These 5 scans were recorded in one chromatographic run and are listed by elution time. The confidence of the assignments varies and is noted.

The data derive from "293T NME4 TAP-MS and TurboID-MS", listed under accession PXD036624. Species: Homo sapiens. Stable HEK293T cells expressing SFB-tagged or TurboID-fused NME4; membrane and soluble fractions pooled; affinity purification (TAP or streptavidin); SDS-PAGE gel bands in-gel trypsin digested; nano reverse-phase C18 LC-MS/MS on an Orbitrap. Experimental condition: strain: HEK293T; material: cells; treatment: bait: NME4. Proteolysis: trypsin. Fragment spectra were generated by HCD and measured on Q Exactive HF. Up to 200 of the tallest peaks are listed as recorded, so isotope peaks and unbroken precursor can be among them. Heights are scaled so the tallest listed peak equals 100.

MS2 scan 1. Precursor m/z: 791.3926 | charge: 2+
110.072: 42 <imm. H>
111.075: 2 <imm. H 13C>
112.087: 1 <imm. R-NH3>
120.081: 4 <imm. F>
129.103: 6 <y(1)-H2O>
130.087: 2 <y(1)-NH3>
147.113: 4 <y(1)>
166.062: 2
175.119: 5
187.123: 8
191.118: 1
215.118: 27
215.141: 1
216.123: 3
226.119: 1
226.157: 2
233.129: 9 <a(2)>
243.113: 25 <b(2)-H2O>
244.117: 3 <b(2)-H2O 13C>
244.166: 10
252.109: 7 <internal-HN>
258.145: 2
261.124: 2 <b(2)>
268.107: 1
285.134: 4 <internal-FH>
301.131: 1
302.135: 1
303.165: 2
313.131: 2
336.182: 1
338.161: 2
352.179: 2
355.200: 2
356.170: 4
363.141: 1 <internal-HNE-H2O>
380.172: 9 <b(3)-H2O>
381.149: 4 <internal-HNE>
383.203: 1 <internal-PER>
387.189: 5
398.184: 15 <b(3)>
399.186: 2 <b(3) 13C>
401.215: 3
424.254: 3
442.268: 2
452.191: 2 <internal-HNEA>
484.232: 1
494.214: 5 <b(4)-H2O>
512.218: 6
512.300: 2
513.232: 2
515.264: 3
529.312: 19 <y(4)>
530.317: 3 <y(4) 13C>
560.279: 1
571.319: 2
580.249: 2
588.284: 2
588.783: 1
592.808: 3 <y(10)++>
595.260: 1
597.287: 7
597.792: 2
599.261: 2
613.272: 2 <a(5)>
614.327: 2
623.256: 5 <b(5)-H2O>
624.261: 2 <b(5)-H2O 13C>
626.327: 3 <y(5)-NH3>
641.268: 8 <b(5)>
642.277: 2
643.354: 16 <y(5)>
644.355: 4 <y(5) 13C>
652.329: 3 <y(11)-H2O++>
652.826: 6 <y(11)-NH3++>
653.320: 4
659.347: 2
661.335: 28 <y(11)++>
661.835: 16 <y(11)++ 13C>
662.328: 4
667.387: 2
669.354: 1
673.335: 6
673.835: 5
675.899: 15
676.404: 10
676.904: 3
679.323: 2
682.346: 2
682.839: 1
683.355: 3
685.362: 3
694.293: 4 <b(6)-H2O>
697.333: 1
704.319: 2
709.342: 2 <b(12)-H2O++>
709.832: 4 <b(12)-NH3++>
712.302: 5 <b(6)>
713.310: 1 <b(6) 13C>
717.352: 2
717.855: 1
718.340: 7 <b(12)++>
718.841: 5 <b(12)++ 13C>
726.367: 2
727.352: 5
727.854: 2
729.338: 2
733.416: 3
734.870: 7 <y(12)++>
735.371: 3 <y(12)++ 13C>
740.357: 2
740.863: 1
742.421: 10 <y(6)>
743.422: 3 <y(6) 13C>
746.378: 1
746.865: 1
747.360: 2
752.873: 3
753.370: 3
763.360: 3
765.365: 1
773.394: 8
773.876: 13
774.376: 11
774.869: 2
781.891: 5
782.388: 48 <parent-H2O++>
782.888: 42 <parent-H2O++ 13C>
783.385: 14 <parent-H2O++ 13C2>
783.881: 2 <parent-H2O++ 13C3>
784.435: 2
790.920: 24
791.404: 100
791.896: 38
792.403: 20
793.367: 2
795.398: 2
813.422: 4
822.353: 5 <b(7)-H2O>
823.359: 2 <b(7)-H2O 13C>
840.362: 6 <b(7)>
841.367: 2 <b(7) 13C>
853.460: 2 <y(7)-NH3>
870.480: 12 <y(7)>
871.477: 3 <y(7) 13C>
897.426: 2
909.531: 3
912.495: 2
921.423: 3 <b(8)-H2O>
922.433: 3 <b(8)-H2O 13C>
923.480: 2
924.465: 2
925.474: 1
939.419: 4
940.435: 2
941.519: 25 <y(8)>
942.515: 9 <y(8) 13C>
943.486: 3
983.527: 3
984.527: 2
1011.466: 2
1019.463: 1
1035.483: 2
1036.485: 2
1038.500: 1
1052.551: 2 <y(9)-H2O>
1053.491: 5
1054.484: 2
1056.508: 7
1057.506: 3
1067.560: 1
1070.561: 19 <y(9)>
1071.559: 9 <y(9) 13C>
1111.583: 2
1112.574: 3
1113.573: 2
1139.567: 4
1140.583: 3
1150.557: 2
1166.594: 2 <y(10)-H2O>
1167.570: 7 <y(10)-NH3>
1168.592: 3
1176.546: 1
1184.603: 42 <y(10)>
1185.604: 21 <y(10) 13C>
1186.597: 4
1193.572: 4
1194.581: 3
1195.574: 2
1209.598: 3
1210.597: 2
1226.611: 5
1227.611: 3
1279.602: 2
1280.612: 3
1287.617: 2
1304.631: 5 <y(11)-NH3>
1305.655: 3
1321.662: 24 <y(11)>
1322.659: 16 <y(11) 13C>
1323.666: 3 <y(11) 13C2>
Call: [Acetyl]-AFHNEAQVNPERK - favoured, 80%
Neutral mass: 1580.771 Da

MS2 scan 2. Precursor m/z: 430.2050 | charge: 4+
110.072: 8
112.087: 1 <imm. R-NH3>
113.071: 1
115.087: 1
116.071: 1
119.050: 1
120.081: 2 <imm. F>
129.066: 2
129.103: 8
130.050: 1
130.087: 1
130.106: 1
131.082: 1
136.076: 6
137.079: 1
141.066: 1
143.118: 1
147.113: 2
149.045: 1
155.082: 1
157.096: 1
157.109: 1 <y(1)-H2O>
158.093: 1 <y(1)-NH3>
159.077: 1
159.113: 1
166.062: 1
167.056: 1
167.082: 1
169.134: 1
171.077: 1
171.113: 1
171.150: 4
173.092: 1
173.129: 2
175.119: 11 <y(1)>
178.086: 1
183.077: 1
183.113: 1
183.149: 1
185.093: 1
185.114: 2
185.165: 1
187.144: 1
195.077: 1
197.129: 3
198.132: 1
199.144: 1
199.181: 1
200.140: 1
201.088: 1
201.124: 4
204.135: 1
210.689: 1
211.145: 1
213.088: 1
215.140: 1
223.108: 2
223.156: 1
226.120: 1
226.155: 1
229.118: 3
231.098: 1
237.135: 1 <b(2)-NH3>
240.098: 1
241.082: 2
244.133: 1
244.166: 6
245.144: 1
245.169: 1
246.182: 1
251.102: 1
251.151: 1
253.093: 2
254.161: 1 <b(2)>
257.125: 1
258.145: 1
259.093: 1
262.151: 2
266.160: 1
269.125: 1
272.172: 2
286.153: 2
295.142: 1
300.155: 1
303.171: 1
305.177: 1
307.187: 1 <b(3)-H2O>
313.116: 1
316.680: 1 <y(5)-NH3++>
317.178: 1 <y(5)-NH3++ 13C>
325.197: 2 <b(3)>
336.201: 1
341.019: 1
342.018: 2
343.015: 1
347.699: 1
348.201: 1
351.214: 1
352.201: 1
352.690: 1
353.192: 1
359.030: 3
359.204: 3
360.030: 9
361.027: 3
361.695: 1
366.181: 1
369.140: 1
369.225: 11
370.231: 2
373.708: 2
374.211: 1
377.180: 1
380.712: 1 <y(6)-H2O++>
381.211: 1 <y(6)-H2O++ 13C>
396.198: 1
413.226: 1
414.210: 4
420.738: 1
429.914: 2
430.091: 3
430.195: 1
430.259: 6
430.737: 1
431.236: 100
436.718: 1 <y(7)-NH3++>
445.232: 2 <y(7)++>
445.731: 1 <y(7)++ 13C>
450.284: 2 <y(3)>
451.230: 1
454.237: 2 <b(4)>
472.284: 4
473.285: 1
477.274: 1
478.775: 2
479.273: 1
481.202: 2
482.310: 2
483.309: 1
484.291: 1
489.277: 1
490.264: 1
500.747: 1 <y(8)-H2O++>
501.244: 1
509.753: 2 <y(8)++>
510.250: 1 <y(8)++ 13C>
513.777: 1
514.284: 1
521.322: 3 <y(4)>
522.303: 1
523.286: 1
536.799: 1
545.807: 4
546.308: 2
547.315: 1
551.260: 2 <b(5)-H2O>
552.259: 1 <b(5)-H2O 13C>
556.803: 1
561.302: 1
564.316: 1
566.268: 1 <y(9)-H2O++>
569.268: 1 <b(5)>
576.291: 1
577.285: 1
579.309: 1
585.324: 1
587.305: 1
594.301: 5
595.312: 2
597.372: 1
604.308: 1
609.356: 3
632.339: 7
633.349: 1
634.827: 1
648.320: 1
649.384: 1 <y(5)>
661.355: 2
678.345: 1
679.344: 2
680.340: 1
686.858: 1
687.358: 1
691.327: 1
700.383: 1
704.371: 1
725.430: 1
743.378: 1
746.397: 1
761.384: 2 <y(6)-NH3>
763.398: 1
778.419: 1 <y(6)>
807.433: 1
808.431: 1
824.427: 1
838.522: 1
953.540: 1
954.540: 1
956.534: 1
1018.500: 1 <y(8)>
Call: RPAEDMEE[Dehydrated]EQAFKR - uncertain, 50%; RPAEDMEEE[Dehydrated]QAFKR - outside chance, 35%
Positional isomers that this scan does not fully resolve.
Species: Homo sapiens
Neutral mass: 1716.791 Da

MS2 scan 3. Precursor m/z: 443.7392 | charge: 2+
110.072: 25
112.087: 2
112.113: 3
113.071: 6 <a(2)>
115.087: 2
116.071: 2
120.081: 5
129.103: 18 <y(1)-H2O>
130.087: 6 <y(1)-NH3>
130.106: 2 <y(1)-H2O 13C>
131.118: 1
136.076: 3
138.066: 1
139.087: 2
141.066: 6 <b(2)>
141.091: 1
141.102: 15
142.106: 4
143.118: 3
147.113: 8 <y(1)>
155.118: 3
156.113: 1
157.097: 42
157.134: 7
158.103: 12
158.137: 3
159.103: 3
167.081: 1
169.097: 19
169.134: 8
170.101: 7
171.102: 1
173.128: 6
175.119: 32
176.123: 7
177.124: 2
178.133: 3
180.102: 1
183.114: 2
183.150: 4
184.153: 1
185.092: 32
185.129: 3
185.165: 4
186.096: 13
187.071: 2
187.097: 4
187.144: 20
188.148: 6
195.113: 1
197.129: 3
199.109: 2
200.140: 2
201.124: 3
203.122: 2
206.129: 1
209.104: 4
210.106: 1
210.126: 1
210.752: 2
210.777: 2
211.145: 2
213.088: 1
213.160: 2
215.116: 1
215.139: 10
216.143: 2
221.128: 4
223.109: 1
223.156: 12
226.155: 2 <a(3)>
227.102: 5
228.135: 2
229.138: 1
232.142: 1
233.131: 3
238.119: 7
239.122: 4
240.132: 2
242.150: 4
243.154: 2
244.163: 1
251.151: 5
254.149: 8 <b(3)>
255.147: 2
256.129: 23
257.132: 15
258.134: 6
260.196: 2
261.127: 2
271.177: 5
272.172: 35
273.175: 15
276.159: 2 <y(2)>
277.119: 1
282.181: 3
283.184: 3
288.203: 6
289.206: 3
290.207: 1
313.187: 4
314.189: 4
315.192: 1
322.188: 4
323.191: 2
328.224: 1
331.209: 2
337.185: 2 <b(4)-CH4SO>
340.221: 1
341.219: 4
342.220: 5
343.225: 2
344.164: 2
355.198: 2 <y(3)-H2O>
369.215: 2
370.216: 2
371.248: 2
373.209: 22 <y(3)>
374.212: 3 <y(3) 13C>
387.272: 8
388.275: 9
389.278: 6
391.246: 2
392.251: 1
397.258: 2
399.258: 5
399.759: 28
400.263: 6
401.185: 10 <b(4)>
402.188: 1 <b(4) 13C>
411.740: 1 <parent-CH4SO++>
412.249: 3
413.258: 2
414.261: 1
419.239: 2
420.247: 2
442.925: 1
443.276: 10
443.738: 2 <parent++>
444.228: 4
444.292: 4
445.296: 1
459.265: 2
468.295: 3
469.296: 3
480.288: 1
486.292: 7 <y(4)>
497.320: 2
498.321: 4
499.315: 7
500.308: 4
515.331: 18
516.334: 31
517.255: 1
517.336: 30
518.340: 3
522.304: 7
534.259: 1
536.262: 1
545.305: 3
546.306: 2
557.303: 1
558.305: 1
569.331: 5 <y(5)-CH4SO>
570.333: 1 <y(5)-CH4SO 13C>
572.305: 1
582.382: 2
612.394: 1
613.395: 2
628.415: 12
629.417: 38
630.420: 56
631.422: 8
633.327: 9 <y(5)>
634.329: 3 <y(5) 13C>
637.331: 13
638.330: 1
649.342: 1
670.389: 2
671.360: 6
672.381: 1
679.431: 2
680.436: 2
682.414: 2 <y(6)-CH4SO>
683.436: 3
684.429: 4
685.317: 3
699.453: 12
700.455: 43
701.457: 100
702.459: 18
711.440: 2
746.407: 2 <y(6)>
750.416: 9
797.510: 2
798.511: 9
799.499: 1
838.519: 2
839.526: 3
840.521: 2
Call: [Delta:H(2)C(2)]-GGIM[Oxidation]LPEK - outside chance, 35%
Neutral mass: 885.464 Da

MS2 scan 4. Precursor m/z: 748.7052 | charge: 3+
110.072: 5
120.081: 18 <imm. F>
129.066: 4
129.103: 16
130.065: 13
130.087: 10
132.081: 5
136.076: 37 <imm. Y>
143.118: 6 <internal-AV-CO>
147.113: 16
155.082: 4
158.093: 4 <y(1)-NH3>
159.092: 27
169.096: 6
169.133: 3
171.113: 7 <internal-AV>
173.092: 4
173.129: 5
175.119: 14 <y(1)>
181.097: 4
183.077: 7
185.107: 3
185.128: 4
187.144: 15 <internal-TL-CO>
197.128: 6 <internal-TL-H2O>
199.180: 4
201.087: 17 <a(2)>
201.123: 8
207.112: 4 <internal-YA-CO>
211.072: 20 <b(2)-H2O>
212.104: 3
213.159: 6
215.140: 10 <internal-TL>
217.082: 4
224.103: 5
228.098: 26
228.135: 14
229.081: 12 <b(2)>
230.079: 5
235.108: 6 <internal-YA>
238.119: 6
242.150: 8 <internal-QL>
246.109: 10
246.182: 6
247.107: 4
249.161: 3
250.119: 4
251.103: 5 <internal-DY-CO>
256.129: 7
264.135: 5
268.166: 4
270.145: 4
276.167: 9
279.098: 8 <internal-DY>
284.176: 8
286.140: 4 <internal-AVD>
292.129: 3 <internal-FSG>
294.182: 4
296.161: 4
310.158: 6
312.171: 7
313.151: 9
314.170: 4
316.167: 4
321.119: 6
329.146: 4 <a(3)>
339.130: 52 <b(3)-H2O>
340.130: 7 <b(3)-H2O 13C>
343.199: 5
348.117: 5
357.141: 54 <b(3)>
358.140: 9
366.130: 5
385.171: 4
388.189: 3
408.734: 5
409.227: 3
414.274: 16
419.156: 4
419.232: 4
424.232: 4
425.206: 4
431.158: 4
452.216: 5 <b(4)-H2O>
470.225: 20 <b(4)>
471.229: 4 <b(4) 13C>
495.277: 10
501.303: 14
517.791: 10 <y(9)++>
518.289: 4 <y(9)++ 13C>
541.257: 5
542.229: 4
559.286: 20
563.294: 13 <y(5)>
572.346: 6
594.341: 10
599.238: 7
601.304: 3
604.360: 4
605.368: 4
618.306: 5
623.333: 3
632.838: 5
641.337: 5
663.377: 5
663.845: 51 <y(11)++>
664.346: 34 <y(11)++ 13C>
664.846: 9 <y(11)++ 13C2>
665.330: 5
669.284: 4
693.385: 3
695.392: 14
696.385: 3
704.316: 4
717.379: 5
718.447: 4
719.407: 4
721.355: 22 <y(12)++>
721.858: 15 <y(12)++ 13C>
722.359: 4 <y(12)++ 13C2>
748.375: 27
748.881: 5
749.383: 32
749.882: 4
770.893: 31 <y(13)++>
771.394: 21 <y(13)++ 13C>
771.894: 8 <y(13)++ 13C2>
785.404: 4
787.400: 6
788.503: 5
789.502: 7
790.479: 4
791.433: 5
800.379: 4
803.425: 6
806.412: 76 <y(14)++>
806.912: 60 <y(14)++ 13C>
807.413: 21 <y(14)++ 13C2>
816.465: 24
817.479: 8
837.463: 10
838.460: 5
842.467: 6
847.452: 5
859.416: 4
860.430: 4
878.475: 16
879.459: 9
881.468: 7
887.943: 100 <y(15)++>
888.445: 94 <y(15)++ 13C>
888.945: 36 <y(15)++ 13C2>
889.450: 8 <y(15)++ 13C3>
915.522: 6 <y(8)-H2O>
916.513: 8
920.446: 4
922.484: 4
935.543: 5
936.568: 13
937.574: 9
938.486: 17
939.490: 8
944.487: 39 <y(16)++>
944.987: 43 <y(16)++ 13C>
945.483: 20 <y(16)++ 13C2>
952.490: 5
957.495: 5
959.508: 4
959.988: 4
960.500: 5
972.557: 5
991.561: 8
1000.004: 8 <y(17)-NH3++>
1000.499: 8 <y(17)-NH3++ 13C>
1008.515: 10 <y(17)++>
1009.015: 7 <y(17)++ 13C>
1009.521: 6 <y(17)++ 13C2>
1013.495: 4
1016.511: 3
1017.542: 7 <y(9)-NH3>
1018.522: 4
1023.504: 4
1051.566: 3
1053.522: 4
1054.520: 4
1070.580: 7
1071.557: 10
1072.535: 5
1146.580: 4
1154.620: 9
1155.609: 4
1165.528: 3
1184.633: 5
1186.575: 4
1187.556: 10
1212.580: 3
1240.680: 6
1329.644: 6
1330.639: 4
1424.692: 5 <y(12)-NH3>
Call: [Delta:H(2)C(2)]-DSQLYAVDYETLTRPFSGR - probable, 85%
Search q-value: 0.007
Species: Homo sapiens
Neutral mass: 2243.094 Da

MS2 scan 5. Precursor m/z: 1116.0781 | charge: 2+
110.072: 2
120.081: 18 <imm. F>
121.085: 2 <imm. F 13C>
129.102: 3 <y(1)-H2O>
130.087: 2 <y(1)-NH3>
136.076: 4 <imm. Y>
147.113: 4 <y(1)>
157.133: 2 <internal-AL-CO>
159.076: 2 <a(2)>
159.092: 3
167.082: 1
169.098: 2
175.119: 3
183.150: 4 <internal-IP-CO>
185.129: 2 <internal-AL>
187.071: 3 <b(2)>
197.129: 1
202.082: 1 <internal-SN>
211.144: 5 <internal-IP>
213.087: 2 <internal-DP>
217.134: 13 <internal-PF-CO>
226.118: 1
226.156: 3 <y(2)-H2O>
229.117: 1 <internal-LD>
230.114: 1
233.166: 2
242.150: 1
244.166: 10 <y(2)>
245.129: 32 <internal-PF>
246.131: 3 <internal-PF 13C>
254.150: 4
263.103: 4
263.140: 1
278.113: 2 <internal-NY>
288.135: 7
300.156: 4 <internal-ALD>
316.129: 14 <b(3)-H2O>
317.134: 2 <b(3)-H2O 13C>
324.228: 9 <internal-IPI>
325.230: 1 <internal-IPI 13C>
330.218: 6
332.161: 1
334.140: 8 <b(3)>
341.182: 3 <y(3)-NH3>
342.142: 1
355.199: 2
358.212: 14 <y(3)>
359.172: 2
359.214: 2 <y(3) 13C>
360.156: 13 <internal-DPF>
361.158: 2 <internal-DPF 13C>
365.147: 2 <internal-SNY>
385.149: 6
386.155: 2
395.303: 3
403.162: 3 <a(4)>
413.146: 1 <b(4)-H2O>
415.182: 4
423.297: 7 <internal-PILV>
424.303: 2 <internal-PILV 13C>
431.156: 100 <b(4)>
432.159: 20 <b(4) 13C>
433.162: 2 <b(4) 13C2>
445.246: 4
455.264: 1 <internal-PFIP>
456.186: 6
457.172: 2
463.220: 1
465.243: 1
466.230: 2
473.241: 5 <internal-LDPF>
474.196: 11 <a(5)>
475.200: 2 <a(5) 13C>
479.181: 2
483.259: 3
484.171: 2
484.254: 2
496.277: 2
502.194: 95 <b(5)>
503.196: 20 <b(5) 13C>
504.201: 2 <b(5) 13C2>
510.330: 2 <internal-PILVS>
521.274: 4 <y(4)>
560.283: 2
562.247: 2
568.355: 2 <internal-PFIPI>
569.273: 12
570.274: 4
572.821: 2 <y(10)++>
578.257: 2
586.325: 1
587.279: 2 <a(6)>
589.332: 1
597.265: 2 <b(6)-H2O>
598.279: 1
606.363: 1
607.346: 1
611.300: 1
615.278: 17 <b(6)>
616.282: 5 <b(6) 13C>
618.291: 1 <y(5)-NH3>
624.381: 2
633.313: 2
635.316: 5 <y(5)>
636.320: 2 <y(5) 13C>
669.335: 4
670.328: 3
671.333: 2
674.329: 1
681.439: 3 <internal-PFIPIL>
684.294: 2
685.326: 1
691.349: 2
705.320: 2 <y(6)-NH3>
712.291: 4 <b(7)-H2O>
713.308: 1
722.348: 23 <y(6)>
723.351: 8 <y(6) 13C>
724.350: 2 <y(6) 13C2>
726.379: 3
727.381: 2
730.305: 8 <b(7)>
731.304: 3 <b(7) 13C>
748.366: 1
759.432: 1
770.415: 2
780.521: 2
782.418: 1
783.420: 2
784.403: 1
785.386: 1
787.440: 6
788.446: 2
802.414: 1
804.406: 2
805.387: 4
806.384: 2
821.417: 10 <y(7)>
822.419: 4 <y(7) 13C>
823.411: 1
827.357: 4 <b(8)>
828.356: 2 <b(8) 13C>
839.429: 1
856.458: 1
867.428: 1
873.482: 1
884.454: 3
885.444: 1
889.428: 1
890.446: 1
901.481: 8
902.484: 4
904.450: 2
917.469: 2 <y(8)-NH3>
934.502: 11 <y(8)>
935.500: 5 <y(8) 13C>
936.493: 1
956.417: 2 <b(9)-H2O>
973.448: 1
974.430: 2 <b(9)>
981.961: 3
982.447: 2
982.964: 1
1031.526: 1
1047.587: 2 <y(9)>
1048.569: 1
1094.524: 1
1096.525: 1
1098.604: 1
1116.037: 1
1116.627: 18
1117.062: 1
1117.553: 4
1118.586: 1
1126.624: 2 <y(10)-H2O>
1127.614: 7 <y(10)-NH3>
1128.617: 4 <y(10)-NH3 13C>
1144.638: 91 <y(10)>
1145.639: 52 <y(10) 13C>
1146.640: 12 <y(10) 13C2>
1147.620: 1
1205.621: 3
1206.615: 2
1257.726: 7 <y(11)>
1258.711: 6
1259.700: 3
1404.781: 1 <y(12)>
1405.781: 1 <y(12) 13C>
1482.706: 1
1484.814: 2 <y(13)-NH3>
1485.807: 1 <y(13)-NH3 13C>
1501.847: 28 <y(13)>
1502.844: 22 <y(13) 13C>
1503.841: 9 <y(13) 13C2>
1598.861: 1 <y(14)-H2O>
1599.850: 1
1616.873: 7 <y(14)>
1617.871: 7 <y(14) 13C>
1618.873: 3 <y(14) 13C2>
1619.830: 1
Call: EGFD[Dehydrated]ALDPFIPILVSNYNPK - favoured, 80%
Neutral mass: 2230.142 Da